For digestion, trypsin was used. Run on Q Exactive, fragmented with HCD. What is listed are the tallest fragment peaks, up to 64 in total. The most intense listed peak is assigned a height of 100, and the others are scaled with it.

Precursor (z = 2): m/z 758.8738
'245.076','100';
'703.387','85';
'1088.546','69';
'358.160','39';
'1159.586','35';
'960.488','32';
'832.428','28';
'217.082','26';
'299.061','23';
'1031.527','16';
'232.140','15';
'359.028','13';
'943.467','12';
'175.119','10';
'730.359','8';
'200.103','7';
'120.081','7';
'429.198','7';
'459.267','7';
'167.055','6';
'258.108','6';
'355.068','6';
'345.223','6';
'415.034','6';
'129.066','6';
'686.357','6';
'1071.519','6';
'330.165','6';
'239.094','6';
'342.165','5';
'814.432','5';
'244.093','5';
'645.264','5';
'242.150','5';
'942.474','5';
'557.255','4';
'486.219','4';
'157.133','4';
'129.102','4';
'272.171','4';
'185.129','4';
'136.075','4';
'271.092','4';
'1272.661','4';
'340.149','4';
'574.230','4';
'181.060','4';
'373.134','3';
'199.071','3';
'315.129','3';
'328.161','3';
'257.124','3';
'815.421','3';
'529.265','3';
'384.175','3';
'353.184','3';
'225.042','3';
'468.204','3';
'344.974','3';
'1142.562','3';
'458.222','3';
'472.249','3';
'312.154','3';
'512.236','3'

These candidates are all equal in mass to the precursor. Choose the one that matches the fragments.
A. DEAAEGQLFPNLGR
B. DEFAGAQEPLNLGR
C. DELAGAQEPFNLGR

The answer is C, DELAGAQEPFNLGR. A count of matched b and y ions gives 7 for A, 6 for B and 16 for C.

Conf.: 99%
Fragment annotation:
mz,ion
120.08,immonium F
129.07,int(AG)
157.13,int(LA-CO)
175.12,y1
185.13,int(LA)
200.10,int(AQ)
217.08,a2
232.14,y2
242.15,int(LAG)
245.08,b2
257.12,int(GAQ)
258.11,int(QE)
328.16,int(AGAQ)
330.17,a3
340.15,b3-H2O
345.22,y3
358.16,b3
429.20,b4
458.22,a5
459.27,y4
468.20,b5-H2O
486.22,b5
557.26,b6
686.36,y6-NH3
703.39,y6
832.43,y7
942.47,y8-H2O
943.47,y8-NH3
960.49,y8
1031.53,y9
1071.52,y10-NH3
1088.55,y10
1142.56,y11-NH3
1159.59,y11
1272.66,y12